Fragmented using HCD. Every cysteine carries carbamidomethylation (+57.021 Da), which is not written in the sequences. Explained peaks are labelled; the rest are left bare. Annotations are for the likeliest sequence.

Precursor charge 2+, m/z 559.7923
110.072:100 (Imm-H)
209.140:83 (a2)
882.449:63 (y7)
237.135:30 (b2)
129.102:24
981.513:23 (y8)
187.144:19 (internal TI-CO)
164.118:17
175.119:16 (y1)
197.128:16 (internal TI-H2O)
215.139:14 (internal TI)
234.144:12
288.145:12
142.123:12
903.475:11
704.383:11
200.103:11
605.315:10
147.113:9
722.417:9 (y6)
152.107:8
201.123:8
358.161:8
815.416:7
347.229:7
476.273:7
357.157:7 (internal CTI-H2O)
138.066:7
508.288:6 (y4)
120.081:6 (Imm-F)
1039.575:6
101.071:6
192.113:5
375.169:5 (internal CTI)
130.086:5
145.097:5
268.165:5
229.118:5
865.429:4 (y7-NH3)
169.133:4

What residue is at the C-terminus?
It is arginine (R).

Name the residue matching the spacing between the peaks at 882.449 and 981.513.
With a residue mass of 99.068, valine (V) matches the gap of 99.064.

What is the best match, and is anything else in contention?
HVCTIVSFR [high]